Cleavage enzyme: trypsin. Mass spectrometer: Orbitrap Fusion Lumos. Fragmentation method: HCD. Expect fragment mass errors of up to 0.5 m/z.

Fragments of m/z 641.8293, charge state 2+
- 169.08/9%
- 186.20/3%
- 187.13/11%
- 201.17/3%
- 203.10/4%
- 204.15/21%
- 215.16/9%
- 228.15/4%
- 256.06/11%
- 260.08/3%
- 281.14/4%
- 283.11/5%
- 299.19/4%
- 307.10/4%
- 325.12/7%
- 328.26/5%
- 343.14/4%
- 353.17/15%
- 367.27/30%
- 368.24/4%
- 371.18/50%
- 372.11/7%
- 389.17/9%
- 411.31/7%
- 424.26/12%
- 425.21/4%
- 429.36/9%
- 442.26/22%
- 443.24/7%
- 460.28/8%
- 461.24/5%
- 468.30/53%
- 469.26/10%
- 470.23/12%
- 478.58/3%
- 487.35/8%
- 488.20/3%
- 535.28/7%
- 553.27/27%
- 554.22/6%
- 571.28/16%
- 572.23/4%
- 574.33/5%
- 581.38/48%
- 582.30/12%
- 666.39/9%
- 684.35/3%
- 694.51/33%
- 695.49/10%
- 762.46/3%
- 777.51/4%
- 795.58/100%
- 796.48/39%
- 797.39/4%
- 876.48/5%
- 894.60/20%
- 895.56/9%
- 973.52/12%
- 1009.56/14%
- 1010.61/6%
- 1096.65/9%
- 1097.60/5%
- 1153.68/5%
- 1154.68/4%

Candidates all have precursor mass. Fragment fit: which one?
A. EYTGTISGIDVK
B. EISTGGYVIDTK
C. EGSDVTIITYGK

It's C: EGSDVTIITYGK. Matching the b and y ions to the spectrum gives 1 for A, 3 for B and 13 for C.

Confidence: firm, 99%
What each peak is:
y2: 204.15
y3: 367.27
y4: 468.30
y5: 581.38
y6: 694.51
y7: 795.58
y8: 894.60
y9: 1009.56
y10: 1096.65
y11: 1153.68
b2: 187.13
b4: 389.17
b5: 488.20
y2-H2O: 186.20
y7-H2O: 777.51
y8-H2O: 876.48
b2-H2O: 169.08
b3-H2O: 256.06
b4-H2O: 371.18
b5-H2O: 470.23
b6-H2O: 571.28
b7-H2O: 684.35
a5: 460.28
y3 isotope: 368.24
y4 isotope: 469.26
b6-H2O isotope: 572.23
y5 isotope: 582.30
y6 isotope: 695.49
y7 isotope: 796.48
y8 isotope: 895.56
y9 isotope: 1010.61
y10 isotope: 1097.60
y11 isotope: 1154.68